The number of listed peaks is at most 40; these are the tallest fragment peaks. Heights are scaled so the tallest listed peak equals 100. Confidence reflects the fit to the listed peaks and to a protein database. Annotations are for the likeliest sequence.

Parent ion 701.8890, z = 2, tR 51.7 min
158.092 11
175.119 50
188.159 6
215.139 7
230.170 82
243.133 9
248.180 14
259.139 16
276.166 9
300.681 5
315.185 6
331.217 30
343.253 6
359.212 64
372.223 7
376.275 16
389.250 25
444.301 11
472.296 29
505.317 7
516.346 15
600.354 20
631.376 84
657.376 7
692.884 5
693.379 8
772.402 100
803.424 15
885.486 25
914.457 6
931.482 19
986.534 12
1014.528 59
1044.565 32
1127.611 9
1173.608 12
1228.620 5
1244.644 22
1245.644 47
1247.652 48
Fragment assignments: y1-NH3 (158.09); y1 (175.12); IT internal (215.14); cleaved tag (230.17); LE internal (243.13); y2-NH3 (259.14); y2 (276.17); a1 (331.22); b1 (359.21); y3-NH3 (372.22); y3 (389.25); a2 (444.30); b2 (472.30); b3 (600.35); y5 (631.38); b4 (657.38); prec-H2O++ (692.88); prec-NH3++ (693.38); b5 (772.40); y7 (803.42); b6 (885.49); y8-NH3 (914.46); y8 (931.48); a7 (986.53); b7 (1014.53); y9 (1044.57); b8 (1127.61)
Putative IDs:
- (tmt)-EIQGDLEITR: 0.99
Elemental formula: C57[13C]4H104N15[15N]O21
Monoisotopic mass: 1401.7666 Da
Precursor mass error: -2.3 ppm
Share of listed intensity explained: 78%
Measured neutral mass: 1401.763 Da
Order not shown by the fragments: none

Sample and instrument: Origin (species): Drosophila melanogaster. Sample details: run type: fraction series; strain: w1118; material: thorax (skeletal muscle), male; mixed conditions: age 1 week and 8 weeks; fraction: 2. Protease for the digest: trypsin. Peptides were fragmented with HCD and the spectra were recorded on Orbitrap Fusion.